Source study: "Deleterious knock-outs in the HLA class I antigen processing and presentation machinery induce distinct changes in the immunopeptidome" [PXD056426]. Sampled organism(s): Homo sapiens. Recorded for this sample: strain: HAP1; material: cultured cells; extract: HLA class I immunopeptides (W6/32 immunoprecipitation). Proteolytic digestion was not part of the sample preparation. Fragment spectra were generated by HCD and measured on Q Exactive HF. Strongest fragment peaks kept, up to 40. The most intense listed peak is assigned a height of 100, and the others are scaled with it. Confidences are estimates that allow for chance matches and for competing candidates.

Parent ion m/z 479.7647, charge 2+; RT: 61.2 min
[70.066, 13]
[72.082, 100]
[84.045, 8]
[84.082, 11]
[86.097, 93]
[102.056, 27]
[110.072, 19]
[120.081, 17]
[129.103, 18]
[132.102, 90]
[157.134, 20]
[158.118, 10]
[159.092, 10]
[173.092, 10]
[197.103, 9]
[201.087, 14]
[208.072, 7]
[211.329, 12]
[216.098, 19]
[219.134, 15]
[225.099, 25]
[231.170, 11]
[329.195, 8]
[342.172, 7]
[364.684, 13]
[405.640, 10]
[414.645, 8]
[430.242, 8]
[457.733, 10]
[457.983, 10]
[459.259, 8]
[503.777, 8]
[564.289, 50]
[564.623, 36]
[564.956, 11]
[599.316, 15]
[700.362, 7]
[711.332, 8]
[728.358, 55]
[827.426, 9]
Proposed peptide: KEGLGNEVL 90%
PTMs: none; Error: +1.8 ppm; Share of listed intensity explained: 53%; Backbone bonds with an ion: 3 of 8; Source protein: NBAS subunit of NRZ tethering complex (NBAS, A2RRP1); Protein's organism: Homo sapiens; Residues whose order the peaks leave open: K1-N6
Assignments: Imm-V = 72.082, Imm-E-H2O = 84.045, Imm-K-NH3 = 84.082, Imm-L/I = 86.097, Imm-E = 102.056, y1+ = 132.102, y2+ = 231.170, b7++ = 364.684, b6+ = 599.316, a7+ = 700.362, b7-NH3+ = 711.332, b7+ = 728.358, b8+ = 827.426